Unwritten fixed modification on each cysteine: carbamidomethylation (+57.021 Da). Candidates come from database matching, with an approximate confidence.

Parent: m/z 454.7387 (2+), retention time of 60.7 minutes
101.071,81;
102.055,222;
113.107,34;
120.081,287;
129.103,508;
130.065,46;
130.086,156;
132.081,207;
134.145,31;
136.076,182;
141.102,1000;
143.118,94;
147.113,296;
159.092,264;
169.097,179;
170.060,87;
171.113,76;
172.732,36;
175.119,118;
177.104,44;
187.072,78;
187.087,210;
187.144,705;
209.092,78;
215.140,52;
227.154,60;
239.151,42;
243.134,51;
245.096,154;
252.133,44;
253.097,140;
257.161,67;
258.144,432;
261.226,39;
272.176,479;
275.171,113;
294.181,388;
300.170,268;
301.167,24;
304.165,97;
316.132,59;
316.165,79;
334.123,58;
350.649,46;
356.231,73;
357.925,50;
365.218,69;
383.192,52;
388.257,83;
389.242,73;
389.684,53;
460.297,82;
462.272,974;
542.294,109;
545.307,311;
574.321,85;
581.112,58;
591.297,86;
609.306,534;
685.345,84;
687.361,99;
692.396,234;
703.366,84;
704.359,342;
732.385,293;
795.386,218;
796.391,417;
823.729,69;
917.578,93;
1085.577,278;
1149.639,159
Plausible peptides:
1) LWM[Oxidation]PAFK [99%]
Modified residues: oxidation on M3; Molecular formula: C45H65N9O9S; Calculated monoisotopic mass: 907.4626 Da; Backbone bonds with an ion: 6 of 6; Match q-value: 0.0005; Stretches of unproven order: none
Explained peaks:
120.081  immonium F
129.103  y1-H2O
130.086  y1-NH3
147.113  y1
159.092  immonium W
272.176  a2
294.181  y2
300.170  b2
316.132  int(M[Oxidation]PA)
316.165  int(PAF)
365.218  y3
389.684  y6-NH3++
462.272  y4
545.307  y5-CH4SO
609.306  y5
795.386  y6
Probably co-isolated: NKLEGLEDALQK, 3+, precursor 453.25. Ions: y2 275.171, b3 356.231, y3 388.257, b5 542.294, y5 574.321, y6 703.366

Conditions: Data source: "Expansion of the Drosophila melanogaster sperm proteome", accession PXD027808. Sampled organism(s): Drosophila melanogaster. For digestion, trypsin was used. Measured on Q Exactive.